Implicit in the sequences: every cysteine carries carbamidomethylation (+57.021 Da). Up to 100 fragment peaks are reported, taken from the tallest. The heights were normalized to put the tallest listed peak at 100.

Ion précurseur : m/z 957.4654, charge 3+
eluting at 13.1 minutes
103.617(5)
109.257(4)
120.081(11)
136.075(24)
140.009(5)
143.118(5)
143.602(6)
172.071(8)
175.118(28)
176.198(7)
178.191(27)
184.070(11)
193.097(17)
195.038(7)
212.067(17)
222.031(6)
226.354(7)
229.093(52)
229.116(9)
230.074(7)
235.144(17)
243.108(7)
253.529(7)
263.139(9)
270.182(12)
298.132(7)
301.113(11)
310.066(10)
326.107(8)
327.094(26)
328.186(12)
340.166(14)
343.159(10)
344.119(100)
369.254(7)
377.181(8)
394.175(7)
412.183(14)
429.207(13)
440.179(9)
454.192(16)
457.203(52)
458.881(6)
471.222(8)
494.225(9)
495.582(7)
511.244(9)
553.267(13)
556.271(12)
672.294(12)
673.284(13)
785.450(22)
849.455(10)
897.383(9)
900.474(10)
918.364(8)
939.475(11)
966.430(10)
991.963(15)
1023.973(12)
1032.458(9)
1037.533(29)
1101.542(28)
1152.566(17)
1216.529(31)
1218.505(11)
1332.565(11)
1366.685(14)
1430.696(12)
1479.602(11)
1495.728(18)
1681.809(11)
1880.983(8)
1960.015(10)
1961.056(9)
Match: NNDLVVAVNGESVETLDHDSVVEM[Oxidation]IR 90%
Elemental formula: C119H196N34O46S | Mass error: -0.7 ppm | Bond coverage: 8 of 25 | Order taken from the database: V6-E14, T15-D17, H18-D19, S20-I25
Peak annotations:
- y1, 175.118
- y7, 849.455
- y9, 1101.542
- y12, 1430.696
- b2, 229.093
- b3, 344.119
- b4, 457.203
- b5, 556.271
- y7-CH4SO, 785.450
- y8-CH4SO, 900.474
- y9-CH4SO, 1037.533
- y10-CH4SO, 1152.566
- y12-CH4SO, 1366.685
- y13-CH4SO, 1495.728
- b2-NH3, 212.067
- b3-H2O, 326.107
- b3-NH3, 327.094
- b4-NH3, 440.179
- a4, 429.207
- VVA internal, 270.182
- NGE internal, 301.113
- DLV internal, 328.186
- NDL internal, 343.159

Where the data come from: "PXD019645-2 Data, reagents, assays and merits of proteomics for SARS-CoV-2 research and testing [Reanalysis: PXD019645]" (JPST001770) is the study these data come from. Proteolysis: trypsin. Mass spectrometer: Orbitrap Fusion Lumos.